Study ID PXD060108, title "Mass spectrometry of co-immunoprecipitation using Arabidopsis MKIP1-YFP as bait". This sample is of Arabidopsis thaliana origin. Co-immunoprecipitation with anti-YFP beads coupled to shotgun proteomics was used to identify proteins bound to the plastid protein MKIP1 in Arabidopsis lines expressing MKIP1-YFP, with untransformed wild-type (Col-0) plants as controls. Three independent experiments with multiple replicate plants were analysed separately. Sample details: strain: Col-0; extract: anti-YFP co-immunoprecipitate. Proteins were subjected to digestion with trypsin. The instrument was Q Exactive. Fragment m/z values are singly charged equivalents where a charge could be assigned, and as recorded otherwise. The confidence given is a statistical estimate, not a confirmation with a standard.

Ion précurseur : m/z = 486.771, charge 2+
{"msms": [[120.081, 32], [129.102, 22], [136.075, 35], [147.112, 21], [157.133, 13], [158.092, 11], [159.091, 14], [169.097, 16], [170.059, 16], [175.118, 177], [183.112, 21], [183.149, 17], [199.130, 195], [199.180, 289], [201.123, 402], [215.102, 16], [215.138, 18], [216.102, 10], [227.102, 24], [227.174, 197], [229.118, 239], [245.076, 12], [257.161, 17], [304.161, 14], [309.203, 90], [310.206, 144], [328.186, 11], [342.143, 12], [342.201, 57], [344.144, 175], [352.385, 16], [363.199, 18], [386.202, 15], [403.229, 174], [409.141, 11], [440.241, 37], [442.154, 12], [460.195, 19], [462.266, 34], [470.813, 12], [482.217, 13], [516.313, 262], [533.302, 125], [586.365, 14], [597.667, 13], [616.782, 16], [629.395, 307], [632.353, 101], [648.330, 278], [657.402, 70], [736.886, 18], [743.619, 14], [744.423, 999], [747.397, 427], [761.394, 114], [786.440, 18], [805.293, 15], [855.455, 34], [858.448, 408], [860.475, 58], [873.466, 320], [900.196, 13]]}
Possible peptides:
- VEDLLVER	confident, 99%
Mods: none | Monoisotopic mass: 971.5288 Da | Intensity explained: 59% | Neutral mass: 971.527 Da | Order taken from the database: none
Annotated peaks: 158.09 (y1-NH3), 175.12 (y1), 199.18 (int LL-CO), 201.12 (a2), 227.17 (int LL), 229.12 (b2), 245.08 (int ED), 304.16 (y2), 342.20 (int DLL), 344.14 (b3), 386.20 (y3-NH3), 403.23 (y3), 516.31 (y4), 629.40 (y5), 744.42 (y6), 855.46 (y7-H2O), 873.47 (y7)